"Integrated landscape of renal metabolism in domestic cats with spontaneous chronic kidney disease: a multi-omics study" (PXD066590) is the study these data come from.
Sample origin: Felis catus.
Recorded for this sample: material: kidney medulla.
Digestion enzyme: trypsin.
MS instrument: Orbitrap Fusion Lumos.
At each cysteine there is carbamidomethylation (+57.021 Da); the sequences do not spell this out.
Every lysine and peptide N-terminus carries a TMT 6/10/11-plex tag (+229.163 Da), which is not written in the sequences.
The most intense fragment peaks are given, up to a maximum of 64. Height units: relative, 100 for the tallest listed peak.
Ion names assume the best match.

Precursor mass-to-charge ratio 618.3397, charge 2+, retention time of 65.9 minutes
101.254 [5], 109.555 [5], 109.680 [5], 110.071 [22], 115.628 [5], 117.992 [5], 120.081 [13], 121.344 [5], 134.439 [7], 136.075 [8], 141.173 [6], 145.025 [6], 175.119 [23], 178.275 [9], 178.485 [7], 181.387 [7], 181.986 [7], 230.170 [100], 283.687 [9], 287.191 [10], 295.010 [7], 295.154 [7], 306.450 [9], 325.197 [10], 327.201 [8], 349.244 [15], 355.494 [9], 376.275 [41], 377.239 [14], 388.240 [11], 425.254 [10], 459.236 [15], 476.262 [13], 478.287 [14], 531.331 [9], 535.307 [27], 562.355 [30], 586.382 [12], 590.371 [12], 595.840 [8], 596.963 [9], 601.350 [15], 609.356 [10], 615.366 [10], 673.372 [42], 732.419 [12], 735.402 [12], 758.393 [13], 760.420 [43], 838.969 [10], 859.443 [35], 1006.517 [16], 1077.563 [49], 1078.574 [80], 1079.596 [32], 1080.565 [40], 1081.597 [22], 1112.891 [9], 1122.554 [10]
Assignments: 230.170 = cleaved tag, 760.420 = b5, 859.443 = y8, 535.307 = b3, 175.119 = y1, 349.244 = a1, 459.236 = y4-NH3, 377.239 = b1, 478.287 = b2, 758.393 = y7, 476.262 = y4, 120.081 = imm(F), 732.419 = a5
Top candidate: FTGPQPFGR, almost certain
Theoretical neutral mass: 1234.6661 Da
Share of listed intensity explained: 33%
Cleavages seen: 5 of 8
Taxon: Felis catus
Residues the ladder does not order: P4-Q5, P6-G8